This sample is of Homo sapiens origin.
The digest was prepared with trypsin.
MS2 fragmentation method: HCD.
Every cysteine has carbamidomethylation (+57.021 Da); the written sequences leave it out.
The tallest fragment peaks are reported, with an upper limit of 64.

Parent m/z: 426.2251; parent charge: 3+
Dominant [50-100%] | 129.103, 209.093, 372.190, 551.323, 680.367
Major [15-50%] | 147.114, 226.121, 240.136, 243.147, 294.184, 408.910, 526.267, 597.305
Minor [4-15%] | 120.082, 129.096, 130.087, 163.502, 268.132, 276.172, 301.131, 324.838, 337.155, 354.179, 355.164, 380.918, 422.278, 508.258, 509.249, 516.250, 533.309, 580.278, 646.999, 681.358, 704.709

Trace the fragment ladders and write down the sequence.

Neutral precursor mass: 1275.653 Da, from m/z 426.2251 at charge 3+.

y series, C-terminal end first, starting from the mass of water plus a proton (19.018):
y1 147.114: +128.096 = K
y2 294.184: +147.070 = F
y3 422.278: +128.094 = K
y4 551.323: +129.045 = E
y5 680.367: +129.044 = E
From: last y ion; to: whole peptide (MH+); difference: 596.29 = an unread stretch

Here is the b series, read from the N-terminus and starting from a proton (1.007):
b2 243.147: +242.140 = a gap that could be E + L/I, or K + N
b3 372.190: +129.043 = E
b5 526.267: +154.077 = a gap that could be G + P
b6 597.305: +71.038 = A

What the steps support is [242.140]E[154.077]AEEKFK; they leave the rest open.

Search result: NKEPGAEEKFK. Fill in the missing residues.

NK weighs 242.138, for the gap of 242.140.
PG weighs 154.074, for the gap of 154.077.
Peptide mass: 1275.646 Da (calculated).

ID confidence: very strong
Explained peaks:
mz,ion
129.103,y1-H2O
551.323,y4
372.190,b3
680.367,y5
526.267,b5
294.184,y2
147.114,y1
226.121,b2-NH3
243.147,b2
597.305,b6
422.278,y3
130.087,y1-NH3
580.278,b6-NH3
354.179,b3-H2O
533.309,y4-H2O
276.172,y2-H2O
509.249,y9-NH3 2+
355.164,b3-NH3
508.258,b5-H2O
120.082,Imm-F